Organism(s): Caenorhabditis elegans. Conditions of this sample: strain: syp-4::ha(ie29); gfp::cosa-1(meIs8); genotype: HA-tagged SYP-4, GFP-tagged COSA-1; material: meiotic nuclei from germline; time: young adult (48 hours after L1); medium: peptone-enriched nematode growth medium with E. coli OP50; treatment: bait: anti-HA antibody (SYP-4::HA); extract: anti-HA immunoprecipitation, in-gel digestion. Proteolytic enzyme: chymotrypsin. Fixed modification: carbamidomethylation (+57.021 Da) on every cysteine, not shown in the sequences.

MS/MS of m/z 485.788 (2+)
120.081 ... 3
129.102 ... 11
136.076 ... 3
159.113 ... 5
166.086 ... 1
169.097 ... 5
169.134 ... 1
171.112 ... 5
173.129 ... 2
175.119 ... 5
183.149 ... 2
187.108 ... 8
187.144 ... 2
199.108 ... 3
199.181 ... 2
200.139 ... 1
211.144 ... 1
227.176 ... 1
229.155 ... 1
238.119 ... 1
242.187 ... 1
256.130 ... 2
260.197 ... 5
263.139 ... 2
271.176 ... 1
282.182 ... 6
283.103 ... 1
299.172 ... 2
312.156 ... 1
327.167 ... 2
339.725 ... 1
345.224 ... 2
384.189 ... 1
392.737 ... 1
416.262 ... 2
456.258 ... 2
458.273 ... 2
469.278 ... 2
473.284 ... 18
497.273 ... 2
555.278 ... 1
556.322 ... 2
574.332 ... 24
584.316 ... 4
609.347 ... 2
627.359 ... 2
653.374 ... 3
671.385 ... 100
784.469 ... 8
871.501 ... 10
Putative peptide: VSLPTGAGIR
Estimated probability: 0.99
PTMs: none
Elemental formula: C42H75N13O13
Calculated mass: 969.5607 Da
Intensity explained: 81%
Backbone bonds with an ion: 8 of 9
From protein: Small ribosomal subunit protein eS4 (rps-4, Q9N3X2)
Protein's organism: Caenorhabditis elegans
Labelled peaks:
175.119: y1
345.224: y3
416.262: y4
473.284: y5
574.332: y6
671.385: y7
784.469: y8
392.737: y8 2+
871.501: y9
187.108: b2
271.176: y2-NH3
456.258: y5-NH3
556.322: y6-H2O
653.374: y7-H2O
169.097: b2-H2O
282.182: b3-H2O
159.113: a2
171.112: internal-GI
183.149: internal-LP-CO
199.108: internal-PT
211.144: internal-LP
238.119: internal-PTG-H2O
256.130: internal-PTG
299.172: internal-GAGI
327.167: internal-PTGA
384.189: internal-PTGAG
497.273: internal-PTGAGI